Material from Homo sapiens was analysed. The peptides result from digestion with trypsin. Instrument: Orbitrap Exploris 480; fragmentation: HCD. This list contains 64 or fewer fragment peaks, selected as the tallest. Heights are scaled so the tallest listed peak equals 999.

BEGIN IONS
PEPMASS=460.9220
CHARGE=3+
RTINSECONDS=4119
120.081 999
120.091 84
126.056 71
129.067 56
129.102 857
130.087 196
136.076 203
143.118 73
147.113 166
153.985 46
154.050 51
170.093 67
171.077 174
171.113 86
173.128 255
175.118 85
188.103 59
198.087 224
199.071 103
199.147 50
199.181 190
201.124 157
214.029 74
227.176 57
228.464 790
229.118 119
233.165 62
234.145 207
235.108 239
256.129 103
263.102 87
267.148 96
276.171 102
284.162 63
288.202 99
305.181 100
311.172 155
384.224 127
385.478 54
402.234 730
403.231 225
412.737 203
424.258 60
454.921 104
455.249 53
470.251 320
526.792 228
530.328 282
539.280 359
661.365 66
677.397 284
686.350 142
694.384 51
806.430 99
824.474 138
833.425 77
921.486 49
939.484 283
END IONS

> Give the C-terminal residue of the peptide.
Lysine (K).

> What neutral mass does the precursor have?
The calculation (m/z − 1.00728) × 3 returns 1379.744 Da.

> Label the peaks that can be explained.
y1 (147.113), y2 (234.145), y3 (305.181), y4 (402.234), y5 (530.328), y6 (677.397), y7 (824.474), y7^2 (412.737), y8 (939.484), y8^2 (470.251), y9^2 (526.792), y1-H2O (129.102), y1-NH3 (130.087), y4-H2O (384.224), y8-H2O (921.486), b2-H2O (198.087), b2-NH3 (199.071), b3-H2O (311.172), b4-H2O (424.258), b5-H2O (539.280), b6-H2O (686.350), b7-H2O (833.425), a2 (188.103), p-H2O^3 (454.921), p-NH3^3 (455.249), internal SI-CO (173.128), internal II-CO (199.181), internal SI (201.124), internal II (227.176), internal ID (229.118), internal DF-CO (235.108), internal PAS (256.129), internal DF (263.102), internal FK (276.171), immonium F (120.081)

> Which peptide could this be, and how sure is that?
{"QSIIDFFKPASK": "very high, 99%"}

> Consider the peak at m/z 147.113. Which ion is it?
The annotation at m/z 147.113 is y1, which stands for the last residue (K), charge 1+.

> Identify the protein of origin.
SMC5-SMC6 complex localization factor protein 2 (SLF2, Q8IX21), residues 49 to 60.

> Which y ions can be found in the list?
y1, y2, y3, y4, y5, y6, y7, y8 and y9.

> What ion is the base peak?
Ion: immonium F. m/z: 120.081. Corresponds to the immonium ion of phenylalanine.